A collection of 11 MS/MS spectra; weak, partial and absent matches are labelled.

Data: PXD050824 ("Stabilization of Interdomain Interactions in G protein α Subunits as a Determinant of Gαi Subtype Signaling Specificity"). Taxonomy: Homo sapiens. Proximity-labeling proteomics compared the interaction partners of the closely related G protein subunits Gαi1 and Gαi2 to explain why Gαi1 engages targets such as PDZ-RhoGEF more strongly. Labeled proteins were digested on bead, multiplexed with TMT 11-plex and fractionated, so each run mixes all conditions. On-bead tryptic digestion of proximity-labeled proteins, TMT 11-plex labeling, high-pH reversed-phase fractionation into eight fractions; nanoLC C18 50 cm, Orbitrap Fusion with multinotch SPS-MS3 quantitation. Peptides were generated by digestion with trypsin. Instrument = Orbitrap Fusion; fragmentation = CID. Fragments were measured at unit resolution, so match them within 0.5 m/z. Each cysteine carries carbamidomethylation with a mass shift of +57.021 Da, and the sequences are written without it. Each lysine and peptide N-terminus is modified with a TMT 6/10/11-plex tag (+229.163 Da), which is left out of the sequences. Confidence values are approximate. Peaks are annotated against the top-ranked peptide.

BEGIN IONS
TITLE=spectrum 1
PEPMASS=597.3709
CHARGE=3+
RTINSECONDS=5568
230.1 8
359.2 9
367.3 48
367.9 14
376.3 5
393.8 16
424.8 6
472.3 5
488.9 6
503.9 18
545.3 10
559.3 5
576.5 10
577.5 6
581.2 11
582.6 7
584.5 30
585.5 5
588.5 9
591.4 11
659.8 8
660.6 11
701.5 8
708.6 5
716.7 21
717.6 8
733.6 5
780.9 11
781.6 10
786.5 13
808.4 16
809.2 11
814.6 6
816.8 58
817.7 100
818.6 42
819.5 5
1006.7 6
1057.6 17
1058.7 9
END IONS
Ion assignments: y1 +K 376.3, y2 +K 733.6, y2^2 367.3, y3^2 +D 424.8, y4^2 +Q 488.9, y5^2 +L 545.3, y6^2 +A 581.2, y9^2 +LSA 716.7, b1 +E 359.2, b2 +L 472.3, b3 +S 559.3, b5 +AA 701.5, b6 +L 814.6, b8 +QD 1057.6, p-18^3 591.4, b8 iso1 1058.7
Sequence: ELSAALQDKK (99%)
Molecular formula: C71[13C]12H143N16[15N]3O23 | Monoisotopic mass: 1789.0918 Da

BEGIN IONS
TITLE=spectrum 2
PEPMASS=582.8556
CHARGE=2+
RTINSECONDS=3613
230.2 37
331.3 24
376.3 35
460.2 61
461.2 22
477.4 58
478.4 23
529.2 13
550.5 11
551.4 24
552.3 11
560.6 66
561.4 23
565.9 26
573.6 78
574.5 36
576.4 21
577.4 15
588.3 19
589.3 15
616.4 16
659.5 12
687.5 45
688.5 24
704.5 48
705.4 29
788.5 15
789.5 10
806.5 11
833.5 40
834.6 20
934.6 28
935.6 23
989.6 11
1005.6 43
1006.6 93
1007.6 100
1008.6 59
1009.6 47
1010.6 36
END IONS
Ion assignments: y2 +RR 331.3, y3 +F 478.4, y5 +LL 704.5, b5 687.5, b6 +F 834.6, a5 659.5, p-18^2 573.6, b5 iso1 688.5
Sequence: GSSLLFRR (65%) / TEGGITK as its M+1 isotope (20%)

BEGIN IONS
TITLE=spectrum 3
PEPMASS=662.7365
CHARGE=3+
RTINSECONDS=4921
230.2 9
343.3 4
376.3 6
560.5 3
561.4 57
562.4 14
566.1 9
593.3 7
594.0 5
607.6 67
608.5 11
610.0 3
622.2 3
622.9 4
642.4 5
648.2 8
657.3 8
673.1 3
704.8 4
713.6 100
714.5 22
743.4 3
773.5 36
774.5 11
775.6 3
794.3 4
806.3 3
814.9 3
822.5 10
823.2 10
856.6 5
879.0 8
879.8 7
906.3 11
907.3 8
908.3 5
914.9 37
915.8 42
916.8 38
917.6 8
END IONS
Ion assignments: y1 +K 376.3, y3 +GQ 561.4, y5 +PD 773.5, y6^2 +K 566.1, y8^2 +TL 673.1, y10^2 +NQ 794.3, y11^2 +G 822.5, b1 +L 343.3, b4 +GNQ 642.4, b5 +T 743.4, b6 +L 856.6, b7^2 +K 607.6, b9^2 +PD 713.6, y3 iso1 562.4, y5 iso1 774.5
Sequence: LGNQTLKPDGQK (99%)
Molecular formula: C79[13C]12H155N20[15N]3O25 | Monoisotopic mass: 1985.1878 Da

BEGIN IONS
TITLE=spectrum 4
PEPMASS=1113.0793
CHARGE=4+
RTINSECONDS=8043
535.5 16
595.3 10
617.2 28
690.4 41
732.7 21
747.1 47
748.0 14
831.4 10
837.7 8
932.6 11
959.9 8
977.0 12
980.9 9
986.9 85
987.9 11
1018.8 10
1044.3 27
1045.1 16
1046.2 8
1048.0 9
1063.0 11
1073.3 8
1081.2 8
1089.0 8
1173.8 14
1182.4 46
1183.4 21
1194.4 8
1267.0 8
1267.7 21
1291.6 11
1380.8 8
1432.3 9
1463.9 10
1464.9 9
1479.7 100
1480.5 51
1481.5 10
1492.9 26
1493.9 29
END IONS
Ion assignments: y5 1089.0, y8 +PDY 1463.9, y17^2 1182.4, y23^2 1479.7, y23^3 986.9, y25^3 +FL 1073.3, b6 831.4, b7 +T 932.6, b8^2 +H 535.5, b9^2 +Y 617.2, b10^2 +F 690.4, b11 +L 1492.9, b11^2 747.1, b17^2 1044.3, b26^2 1493.9, y15-18^2 1081.2, b5 or y8^2 732.7, y8 iso1 1464.9
Sequence: GTNVMVTHYFLPPDDAVPSDDDLGTVPDYNQLKK (90%)
Molecular formula: C191[13C]12H313N44[15N]3O62S | Monoisotopic mass: 4448.2819 Da

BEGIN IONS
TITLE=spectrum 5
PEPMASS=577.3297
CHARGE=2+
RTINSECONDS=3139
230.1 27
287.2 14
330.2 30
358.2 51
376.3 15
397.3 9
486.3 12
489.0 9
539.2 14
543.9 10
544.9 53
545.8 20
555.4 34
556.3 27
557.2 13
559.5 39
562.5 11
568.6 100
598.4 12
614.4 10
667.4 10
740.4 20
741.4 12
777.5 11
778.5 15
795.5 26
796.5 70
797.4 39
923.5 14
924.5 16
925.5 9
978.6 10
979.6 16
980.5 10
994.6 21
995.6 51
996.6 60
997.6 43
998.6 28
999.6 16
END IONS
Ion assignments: y6 598.4, y8 +PT 796.5, b1 +G 287.2, b2 +A 358.2, b4 +PT 556.3, b6 +PS 740.4, b9 +PAA 979.6, y4-17 397.3, a2 330.2, p-18^2 568.6, b4 iso1 557.2, b6 iso1 741.4, y8 iso1 797.4, b9 iso1 980.5
Sequence: GAPTPSPAAR (98%)
Molecular formula: C47[13C]4H85N14[15N]O15 | Monoisotopic mass: 1152.6454 Da

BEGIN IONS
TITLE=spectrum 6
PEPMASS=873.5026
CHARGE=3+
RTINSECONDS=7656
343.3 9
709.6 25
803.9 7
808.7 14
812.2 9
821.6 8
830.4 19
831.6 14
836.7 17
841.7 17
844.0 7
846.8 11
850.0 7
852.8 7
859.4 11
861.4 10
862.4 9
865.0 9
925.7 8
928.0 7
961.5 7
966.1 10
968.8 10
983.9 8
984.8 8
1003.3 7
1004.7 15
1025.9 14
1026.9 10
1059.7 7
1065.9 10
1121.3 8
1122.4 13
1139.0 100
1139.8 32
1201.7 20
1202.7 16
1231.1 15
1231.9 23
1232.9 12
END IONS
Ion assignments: y12 1201.7, y14^2 +GK 808.7, y16^2 +SF 925.7, y18^2 +LS 1025.9, y20^2 +PE 1139.0, b1 +L 343.3, b9^2 709.6, y12 iso1 1202.7
Sequence: LPELSSFGKPSSSVQGTGLIR (90%)
Molecular formula: C111[13C]8H198N28[15N]2O35 | Monoisotopic mass: 2617.4845 Da

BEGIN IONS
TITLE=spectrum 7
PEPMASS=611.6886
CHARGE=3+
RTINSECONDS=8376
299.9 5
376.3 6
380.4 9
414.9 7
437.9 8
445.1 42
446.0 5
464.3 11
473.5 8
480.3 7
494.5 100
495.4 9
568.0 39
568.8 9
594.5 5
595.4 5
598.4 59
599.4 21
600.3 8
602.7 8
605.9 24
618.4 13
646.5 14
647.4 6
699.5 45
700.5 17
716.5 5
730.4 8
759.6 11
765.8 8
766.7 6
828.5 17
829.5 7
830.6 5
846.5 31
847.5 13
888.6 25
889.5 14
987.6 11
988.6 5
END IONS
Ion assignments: y5 598.4, y5^2 299.9, y6 +T 699.5, y7 +F 846.5, y8^2 +V 473.5, y10^2 +IE 594.5, b4 646.5, b5 +I 759.6, b5^2 380.4, b6 +E 888.6, b7 +V 987.6, b7^2 494.5, b8^2 +F 568.0, b11^2 +TPV 716.5, y7-18 828.5, y7-18^2 414.9, y8-18^2 464.3, b9^2 or a4 618.4, p-18^3 605.9, y5 iso1 599.4, b4 iso1 647.4, y6 iso1 700.5, y7 iso1 847.5, b6 iso1 889.5, b7 iso1 988.6
Sequence: SMVVIEVFTPVVQR (90%)
Molecular formula: C81[13C]4H142N19[15N]O22S | Monoisotopic mass: 1832.0433 Da

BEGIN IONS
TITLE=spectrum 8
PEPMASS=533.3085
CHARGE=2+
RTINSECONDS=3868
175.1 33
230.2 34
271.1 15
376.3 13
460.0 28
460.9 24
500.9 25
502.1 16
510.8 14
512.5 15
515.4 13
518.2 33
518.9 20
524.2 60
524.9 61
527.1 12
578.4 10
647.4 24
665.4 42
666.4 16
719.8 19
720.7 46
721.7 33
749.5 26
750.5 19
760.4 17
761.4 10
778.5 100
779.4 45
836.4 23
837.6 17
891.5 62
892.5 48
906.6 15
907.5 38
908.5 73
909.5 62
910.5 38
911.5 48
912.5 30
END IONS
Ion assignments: y1 +R 175.1, y7 749.5, b4 578.4, b5 +S 665.4, b6 +L 778.5, b7 +L 891.5, y2-17 271.1, b5-18 647.4, b6-18 760.4, a2 376.3, p-18^2 524.2, b5 iso1 666.4, b6-18 iso1 761.4, b6 iso1 779.4
Sequence: SSSSSLLR (99%)
Molecular formula: C41[13C]4H81N12[15N]O16 | Monoisotopic mass: 1064.6029 Da

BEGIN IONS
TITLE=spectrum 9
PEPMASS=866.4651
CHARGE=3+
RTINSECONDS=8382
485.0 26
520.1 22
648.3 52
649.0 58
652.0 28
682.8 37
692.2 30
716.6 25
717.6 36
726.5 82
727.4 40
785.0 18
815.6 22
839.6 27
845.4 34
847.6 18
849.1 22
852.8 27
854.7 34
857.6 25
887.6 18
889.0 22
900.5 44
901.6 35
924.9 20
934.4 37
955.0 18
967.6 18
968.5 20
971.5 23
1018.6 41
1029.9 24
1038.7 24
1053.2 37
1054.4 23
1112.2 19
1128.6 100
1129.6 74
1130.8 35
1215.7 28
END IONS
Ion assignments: y8 900.5, y10 +PM 1128.6, y11 +S 1215.7, y12^2 +S 652.0, y13^2 +E 716.6, b7 967.6, b8 +A 1038.7, b8^2 520.1, b11^2 +QES 692.2, b12-18^2 726.5, b15-18^2 889.0, y10 iso1 1129.6
Sequence: VINIINAAQESSPMPVTEALDR (90%)
Molecular formula: C109[13C]4H190N29[15N]O37S | Monoisotopic mass: 2596.3733 Da

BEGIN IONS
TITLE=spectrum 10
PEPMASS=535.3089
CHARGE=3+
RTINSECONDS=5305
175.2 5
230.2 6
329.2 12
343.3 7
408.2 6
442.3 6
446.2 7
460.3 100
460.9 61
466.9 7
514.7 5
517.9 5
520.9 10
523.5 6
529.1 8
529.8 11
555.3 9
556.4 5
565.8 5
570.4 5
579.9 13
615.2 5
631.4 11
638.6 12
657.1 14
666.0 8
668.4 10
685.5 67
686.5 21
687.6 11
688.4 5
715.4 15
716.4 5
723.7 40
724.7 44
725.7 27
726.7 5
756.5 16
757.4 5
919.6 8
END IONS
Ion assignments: y1 +R 175.2, y3 +PG 329.2, y9^2 517.9, y11^2 +VQ 631.4, b2 +LV 442.3, b3 +Q 570.4, b5 +DA 756.5, b9^2 638.6, b11^2 +PG 715.4, y5-17 555.3, y8^2 or b6^2 460.3, b4-17 or y6-17 668.4, y6 or b4 685.5, y8 or b6 919.6, b5 iso1 757.4
Sequence: LVQDAYLSRPGR (99%)
Molecular formula: C68[13C]4H119N20[15N]O20 | Monoisotopic mass: 1602.9045 Da

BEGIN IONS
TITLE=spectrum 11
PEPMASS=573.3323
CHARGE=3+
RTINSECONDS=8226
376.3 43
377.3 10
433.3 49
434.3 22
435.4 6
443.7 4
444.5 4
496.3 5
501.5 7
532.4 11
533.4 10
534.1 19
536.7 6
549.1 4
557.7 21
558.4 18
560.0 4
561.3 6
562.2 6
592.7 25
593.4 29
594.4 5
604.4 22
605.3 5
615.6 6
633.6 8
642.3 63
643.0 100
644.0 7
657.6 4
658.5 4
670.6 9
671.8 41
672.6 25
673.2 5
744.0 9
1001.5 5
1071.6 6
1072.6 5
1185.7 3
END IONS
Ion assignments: y1 +K 376.3, y2 +G 433.3, y8^2 536.7, y9 +I 1185.7, y9^2 593.4, b9^2 643.0, y10^2 or b10^2 671.8
Sequence: FRIPGLCPDGK (90%)
Molecular formula: C72[13C]8H130N18[15N]2O19S | Monoisotopic mass: 1716.9751 Da